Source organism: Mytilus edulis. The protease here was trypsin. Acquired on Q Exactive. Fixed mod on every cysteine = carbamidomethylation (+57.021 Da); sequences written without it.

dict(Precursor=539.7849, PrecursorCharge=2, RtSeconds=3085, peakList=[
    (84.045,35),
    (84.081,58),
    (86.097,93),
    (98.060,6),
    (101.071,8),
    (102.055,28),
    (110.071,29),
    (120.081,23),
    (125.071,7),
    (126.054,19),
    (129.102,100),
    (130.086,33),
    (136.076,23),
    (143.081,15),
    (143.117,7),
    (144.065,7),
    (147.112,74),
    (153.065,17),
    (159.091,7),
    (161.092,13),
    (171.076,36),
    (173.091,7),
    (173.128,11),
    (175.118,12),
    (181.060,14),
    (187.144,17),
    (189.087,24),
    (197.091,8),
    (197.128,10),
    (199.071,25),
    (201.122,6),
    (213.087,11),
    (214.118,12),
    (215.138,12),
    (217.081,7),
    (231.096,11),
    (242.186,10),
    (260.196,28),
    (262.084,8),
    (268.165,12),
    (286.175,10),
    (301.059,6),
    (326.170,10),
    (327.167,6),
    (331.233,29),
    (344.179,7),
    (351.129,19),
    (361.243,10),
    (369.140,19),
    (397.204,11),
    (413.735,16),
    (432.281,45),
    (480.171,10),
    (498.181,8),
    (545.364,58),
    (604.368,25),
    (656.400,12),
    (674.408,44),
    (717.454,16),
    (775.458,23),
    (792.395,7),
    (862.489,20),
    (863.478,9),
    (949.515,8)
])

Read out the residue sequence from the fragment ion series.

The 2+ precursor at m/z 539.7849 corresponds to a neutral mass of 1077.555 Da.

y ladder from the C-terminus, baseline water + proton = 19.018:
y1 147.112: +128.094 = K
y2 260.196: +113.084 = L/I
y3 331.233: +71.037 = A
y4 432.281: +101.048 = T
y5 545.364: +113.083 = L/I
y6 674.408: +129.044 = E
y7 775.458: +101.050 = T
y8 862.489: +87.031 = S
y9 949.515: +87.026 = S
Taking the last y ion from MH+ leaves 129.05 = E

The peptide matched here is ESSTELTALK; its mass is calculated as 1077.555 Da. The ladders do not distinguish L from I.

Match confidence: 99%
Peak assignments: 84.045 [E-H2O immonium]; 84.081 [K-NH3 immonium]; 86.097 [L/I immonium]; 102.055 [a1]; 129.102 [y1-H2O]; 130.086 [y1-NH3]; 147.112 [y1]; 173.091 [int. TA]; 187.144 [int. LT-CO]; 189.087 [a2]; 197.128 [int. LT-H2O]; 199.071 [b2-H2O]; 213.087 [int. TE-H2O]; 215.138 [int. LT]; 217.081 [b2]; 231.096 [int. TE]; 242.186 [y2-H2O]; 260.196 [y2]; 268.165 [int. LTA-H2O]; 286.175 [int. LTA]; 326.170 [int. TEL-H2O]; 331.233 [y3]; 344.179 [int. TEL]; 432.281 [y4]; 545.364 [y5]; 656.400 [y6-H2O]; 674.408 [y6]; 775.458 [y7]; 862.489 [y8]; 949.515 [y9]